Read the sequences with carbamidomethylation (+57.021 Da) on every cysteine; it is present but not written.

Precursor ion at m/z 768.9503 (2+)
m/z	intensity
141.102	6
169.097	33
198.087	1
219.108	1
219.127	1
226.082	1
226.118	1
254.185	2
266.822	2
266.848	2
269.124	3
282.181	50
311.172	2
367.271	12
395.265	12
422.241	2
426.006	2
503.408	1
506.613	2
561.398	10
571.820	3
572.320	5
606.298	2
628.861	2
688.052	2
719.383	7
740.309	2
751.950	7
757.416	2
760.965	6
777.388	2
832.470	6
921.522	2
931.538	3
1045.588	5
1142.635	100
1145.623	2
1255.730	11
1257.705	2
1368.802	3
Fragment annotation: 606.298 (y5) | 719.383 (y6) | 832.470 (y7) | 931.538 (y8) | 1045.588 (y9) | 1142.635 (y10) | 571.820 (y10^2) | 1368.802 (y12) | 169.097 (b2) | 282.181 (b3) | 395.265 (b4) | 141.102 (a2) | 254.185 (a3) | 367.271 (a4) | 311.172 (internal-PNV)
Proposed sequence: PAILPNVLICLASR (0.99)
PTMs: only the fixed ones
Formula: C69H121N19O18S
Calculated mass: 1535.8858 Da
Share of listed intensity explained: 77%
Source protein: Schlafen family member 11 (SLFN11, Q7Z7L1)
Taxon: Homo sapiens
Precursor neutral mass: 1535.886 Da
Order not fixed by the main ion series: P1-A2, C10-R14

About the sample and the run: Sample from Homo sapiens. Ions fragmented via HCD.